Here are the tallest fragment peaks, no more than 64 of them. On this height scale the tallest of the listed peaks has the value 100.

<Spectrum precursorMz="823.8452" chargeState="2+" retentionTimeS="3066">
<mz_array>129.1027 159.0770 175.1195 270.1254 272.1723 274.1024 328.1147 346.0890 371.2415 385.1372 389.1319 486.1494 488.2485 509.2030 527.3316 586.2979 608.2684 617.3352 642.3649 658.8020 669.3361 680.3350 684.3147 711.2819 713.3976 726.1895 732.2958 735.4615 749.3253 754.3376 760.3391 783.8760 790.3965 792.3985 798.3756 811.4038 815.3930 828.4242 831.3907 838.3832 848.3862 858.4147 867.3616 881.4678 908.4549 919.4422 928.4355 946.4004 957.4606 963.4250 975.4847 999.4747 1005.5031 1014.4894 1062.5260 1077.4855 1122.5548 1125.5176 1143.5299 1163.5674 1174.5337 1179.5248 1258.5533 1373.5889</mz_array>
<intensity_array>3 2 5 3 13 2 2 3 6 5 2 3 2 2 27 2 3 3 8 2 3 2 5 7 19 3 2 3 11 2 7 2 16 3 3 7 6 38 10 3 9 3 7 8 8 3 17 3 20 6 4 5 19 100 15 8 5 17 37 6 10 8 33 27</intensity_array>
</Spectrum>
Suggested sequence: SADDDEGEDADGVVPR - 99%
PTMs: none | Calculated monoisotopic mass: 1645.6704 Da | Precursor mass error: +3.3 ppm | Matched intensity: 58% | Source protein: Bystin protein (TGVEG_238240, B9PNQ3) | Order not shown by the fragments: S1-A2, G12-V13
Ion assignments: 159.0770 b2 | 175.1195 y1 | 272.1723 y2 | 274.1024 b3 | 346.0890 internal DDD | 371.2415 y3 | 389.1319 b4 | 486.1494 b5-H2O | 527.3316 y5 | 642.3649 y6 | 713.3976 y7 | 811.4038 y8-NH3 | 828.4242 y8 | 957.4606 y9 | 1014.4894 y10 | 1125.5176 y11-H2O | 1143.5299 y11 | 1258.5533 y12 | 1373.5889 y13

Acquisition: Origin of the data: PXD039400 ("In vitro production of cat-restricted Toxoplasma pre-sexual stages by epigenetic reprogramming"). The study covers Homo sapiens and Toxoplasma gondii RH. Conditions of this sample: strain: RH AP2XII-1 mAID / AP2XI-2 mAID; material: infected human foreskin fibroblast cells; genotype: AP2XII-1 and AP2XI-2 conditional double knockdown (auxin-inducible degron); treatment: indole-3-acetic acid (AP2 depletion); time: 48 h; medium: DMEM with 10% fetal bovine serum. The protease used was trypsin. Note that the instrument was Q Exactive HF.